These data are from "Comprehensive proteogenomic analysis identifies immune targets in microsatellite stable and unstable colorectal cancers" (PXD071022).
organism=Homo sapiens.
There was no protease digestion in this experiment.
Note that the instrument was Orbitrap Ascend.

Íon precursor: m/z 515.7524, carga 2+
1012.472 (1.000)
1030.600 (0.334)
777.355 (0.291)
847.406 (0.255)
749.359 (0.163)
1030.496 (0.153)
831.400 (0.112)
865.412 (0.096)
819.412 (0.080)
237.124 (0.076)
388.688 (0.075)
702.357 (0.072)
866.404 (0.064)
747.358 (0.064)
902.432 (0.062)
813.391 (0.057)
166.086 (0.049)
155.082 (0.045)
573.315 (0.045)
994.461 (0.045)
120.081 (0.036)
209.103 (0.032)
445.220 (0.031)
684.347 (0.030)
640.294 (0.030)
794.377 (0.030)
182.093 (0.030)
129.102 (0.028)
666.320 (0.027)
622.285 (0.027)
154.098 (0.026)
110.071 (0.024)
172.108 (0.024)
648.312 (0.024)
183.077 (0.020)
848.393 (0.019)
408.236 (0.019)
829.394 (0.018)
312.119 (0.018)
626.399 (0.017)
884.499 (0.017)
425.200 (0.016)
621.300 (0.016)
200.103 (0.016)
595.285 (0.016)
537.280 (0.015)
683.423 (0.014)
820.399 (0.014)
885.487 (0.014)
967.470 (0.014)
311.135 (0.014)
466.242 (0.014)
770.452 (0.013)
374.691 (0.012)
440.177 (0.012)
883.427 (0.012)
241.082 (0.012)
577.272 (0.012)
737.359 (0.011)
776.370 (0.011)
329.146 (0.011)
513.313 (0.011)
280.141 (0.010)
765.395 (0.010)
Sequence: QAEEKAHAF
Match confidence: 99%
Next best: nothing close
PTMs: none; Precursor mass error: +2.2 ppm; Intensity explained: 44%; Protein: Plectin (PLEC, Q15149); Position in protein: 2185-2193; Order not shown by the fragments: A6-H7
Fragment ions: 777.36 b7-NH3 | 847.41 b8-H2O | 1030.50 precursor | 831.40 y7 | 865.41 b8 | 237.12 y2 | 388.69 b7-H2O++ | 702.36 y6 | 902.43 y8 | 813.39 y7-H2O | 166.09 y1 | 573.32 y5 | 120.08 imm(F) | 445.22 y4 | 684.35 y6-H2O | 640.29 b6-NH3 | 794.38 b7 | 182.09 b2-H2O | 110.07 imm(H) | 172.11 a2 | 183.08 b2-NH3 | 848.39 b8-NH3 | 408.24 int KAHA | 312.12 b3-NH3 | 200.10 b2 | 311.14 b3-H2O | 466.24 int EKAH | 440.18 b4-H2O | 776.37 b7-H2O | 329.15 b3 | 280.14 int AHA
Likely also present: RVGTVIGSNK, 2+, precursor 515.80. Ions: 513.31 b5 | 626.40 b6 | 683.42 b7 | 770.45 b8 | 884.50 b9